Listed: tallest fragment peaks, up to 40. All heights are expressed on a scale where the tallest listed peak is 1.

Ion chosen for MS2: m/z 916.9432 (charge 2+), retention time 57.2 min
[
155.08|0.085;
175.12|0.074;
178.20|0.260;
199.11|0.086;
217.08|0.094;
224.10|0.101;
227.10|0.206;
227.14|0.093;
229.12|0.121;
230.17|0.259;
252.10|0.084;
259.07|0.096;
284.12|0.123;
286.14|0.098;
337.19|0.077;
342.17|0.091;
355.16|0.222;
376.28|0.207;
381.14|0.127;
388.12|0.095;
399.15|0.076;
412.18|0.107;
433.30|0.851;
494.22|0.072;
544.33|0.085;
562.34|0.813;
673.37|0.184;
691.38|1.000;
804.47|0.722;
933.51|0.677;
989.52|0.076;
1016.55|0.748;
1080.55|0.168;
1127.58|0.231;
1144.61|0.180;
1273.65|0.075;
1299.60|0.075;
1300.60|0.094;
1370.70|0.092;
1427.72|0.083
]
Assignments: 691.38 y4, 433.30 y2, 562.34 y3, 1016.55 y7-CH4SO, 804.47 y5, 933.51 y6, 230.17 whole tag, 355.16 PEQ internal, 376.28 y1, 227.10 PE internal, 673.37 y4-H2O, 1144.61 y8-CH4SO, 1080.55 y7, 284.12 GPE internal, 229.12 LD internal, 412.18 GPEQ internal, 286.14 LDG internal, 227.14 b2, 1370.70 y10-CH4SO, 342.17 b3, 199.11 PE-CO internal, 155.08 GP internal, 544.33 y3-H2O, 1427.72 y11-CH4SO, 399.15 DGPE internal, 1273.65 y9-CH4SO
Best candidate: [Acetyl]-ALDGPEQM[Oxidation]ELEEGK[TMT6plex], 0.99
Formula: C74[13C]4H126N17[15N]O30S
Explained intensity: 83%
Backbone bonds with an ion: 9 of 13
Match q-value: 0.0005
Taxon: Mus musculus
Precursor neutral mass: 1831.872 Da

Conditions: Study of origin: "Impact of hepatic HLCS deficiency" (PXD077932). The origin of the sample is Mus musculus. Proteins were proteolysed with trypsin. Fragmentation was carried out by HCD, with Orbitrap Fusion Lumos as the instrument.